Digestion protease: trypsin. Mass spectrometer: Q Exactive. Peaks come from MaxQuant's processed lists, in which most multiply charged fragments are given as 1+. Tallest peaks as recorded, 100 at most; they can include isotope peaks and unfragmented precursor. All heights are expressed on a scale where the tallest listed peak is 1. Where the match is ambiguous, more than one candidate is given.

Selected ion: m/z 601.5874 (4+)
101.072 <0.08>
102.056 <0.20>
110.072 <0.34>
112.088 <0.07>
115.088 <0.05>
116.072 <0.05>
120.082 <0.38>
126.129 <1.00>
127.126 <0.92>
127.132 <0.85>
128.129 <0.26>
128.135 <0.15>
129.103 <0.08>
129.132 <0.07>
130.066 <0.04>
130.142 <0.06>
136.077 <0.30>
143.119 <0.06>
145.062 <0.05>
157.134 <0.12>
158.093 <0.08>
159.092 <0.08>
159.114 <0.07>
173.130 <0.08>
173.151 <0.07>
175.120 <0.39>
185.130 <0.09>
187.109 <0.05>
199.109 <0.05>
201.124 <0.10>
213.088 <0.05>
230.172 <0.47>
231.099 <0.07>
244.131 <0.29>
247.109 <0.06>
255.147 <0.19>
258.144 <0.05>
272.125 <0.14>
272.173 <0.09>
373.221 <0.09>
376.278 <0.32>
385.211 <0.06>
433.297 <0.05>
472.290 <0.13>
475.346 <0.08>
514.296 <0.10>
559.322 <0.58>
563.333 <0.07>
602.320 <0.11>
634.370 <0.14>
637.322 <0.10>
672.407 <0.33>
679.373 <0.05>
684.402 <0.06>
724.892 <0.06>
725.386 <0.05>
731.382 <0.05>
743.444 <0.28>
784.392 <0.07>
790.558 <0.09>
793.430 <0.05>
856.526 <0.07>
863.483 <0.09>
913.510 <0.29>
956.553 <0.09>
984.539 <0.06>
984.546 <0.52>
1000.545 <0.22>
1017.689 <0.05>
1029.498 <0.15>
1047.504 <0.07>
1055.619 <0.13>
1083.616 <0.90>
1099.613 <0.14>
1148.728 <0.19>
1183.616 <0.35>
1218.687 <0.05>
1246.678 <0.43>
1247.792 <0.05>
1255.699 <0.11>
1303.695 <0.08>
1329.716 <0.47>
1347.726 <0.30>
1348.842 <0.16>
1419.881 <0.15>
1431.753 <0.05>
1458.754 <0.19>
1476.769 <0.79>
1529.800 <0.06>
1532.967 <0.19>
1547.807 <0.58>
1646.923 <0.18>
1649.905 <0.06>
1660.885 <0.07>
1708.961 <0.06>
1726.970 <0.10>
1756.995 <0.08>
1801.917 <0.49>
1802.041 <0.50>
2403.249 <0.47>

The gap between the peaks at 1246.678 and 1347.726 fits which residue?
Subtraction gives 101.048, which matches the residue mass of threonine (T) (101.048).

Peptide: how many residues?
Peptide length = 20 residues.

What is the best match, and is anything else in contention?
* [TMT6plex]-RGDQVQAVYTEALAISVTPR [very strong, 99%]

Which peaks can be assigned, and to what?
175.12 is y1, 272.17 is y2, 373.22 is y3, 472.29 is y4, 559.32 is y5, 672.41 is y6, 743.44 is y7, 856.53 is y8, 913.51 is b6, 984.54 is b7, 1083.62 is b8, 1246.68 is b9, 1347.73 is b10, 1476.77 is b11, 1547.81 is b12, 1660.89 is b13, 158.09 is y1-NH3, 255.15 is y2-NH3, 1303.70 is y12-NH3, 1329.72 is b10-H2O, 1458.75 is b11-H2O, 1529.80 is b12-H2O, 956.55 is a7, 1055.62 is a8, 1218.69 is a9, 157.13 is internal AL-CO, 159.11 is internal SV-CO, 173.13 is internal IS-CO, 185.13 is internal AL, 187.11 is internal SV, 199.11 is internal TP, 201.12 is internal IS, 213.09 is internal TE-H2O, 231.10 is internal TE, 385.21 is internal EALA, 101.07 is immonium Q, 102.06 is immonium E, 112.09 is immonium R-NH3, 136.08 is immonium Y, 230.17 is intact tag, 126.13 is reporter, 127.13 is reporter, 127.13 is reporter, 128.13 is reporter, 128.14 is reporter, 129.13 is reporter, 130.14 is reporter